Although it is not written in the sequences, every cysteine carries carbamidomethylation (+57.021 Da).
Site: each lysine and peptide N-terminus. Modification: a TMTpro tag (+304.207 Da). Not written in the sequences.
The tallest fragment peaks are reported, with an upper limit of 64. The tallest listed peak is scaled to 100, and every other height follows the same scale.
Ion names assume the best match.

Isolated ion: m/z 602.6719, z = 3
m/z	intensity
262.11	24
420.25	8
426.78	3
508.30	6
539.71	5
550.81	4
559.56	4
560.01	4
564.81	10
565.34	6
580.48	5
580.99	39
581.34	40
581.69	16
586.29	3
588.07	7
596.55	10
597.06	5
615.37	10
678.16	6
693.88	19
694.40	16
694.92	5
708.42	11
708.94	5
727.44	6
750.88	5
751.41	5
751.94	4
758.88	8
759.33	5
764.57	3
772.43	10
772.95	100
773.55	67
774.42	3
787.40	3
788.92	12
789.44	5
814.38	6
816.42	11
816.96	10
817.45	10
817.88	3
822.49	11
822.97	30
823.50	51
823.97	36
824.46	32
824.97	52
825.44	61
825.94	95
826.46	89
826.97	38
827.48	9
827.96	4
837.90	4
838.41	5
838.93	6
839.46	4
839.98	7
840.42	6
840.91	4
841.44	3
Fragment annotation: y2 +SR at 262.11, y8^2+ at 693.88, b1 +D at 420.25, b4^2+ +KYL at 564.81, b5^2+ +T at 615.37, b6^2+ +W at 708.42, b7^2+ +E at 772.95, b8^2+ +S at 816.42
Assignment: DKYLTWESR (near certain, 99%)
Monoisotopic mass: 1804.9969 Da | Mass error: -1.7 ppm | Intensity explained: 18% | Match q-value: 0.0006 | Neutral mass: 1804.994 Da | Residues whose order the peaks leave open: K2-L4

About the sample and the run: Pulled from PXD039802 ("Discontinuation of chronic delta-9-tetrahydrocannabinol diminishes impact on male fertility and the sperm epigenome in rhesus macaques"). This one is from Macaca mulatta. Conditions of this sample: run type: fraction series; material: seminal fluid; mixed conditions: pre-THC, moderate THC, heavy THC and post-discontinuation samples plus pooled reference. enzyme=trypsin. Spectrometer: Orbitrap Fusion. The fragment scans are low resolution (about ±0.5 m/z).